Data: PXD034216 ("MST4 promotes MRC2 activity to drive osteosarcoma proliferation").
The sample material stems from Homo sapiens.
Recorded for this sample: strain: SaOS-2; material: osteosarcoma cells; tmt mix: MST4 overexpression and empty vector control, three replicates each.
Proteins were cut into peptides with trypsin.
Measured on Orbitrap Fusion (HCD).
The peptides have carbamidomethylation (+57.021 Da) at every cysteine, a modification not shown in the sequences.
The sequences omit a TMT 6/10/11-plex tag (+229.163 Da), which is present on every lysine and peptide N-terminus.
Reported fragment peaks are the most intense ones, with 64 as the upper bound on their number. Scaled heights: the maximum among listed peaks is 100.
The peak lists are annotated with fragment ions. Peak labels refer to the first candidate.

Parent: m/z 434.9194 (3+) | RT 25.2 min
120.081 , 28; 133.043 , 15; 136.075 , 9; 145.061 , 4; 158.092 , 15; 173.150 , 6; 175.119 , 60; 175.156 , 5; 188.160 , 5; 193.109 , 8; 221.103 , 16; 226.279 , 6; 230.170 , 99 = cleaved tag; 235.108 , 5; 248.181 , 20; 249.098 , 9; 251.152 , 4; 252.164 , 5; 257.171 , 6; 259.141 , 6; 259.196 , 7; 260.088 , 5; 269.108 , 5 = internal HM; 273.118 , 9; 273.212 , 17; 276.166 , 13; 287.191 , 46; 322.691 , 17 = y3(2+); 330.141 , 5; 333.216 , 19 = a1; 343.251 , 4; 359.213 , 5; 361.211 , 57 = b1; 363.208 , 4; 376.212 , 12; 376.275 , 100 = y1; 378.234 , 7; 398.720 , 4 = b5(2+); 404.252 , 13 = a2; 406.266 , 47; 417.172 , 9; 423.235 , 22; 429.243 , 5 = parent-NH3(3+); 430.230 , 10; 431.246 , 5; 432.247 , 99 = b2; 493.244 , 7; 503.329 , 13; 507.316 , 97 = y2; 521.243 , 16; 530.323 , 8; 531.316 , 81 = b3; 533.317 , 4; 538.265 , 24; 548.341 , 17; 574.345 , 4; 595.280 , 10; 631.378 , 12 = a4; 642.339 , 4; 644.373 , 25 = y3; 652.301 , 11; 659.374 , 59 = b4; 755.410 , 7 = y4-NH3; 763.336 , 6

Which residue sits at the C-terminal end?
That is lysine (K).

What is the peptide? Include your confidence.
{"MAVQHMK": "99%"}

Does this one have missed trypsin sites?
Missed sites: 0.

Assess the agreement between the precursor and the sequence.
The calculated m/z is 434.9191, so the error is +0.8 ppm.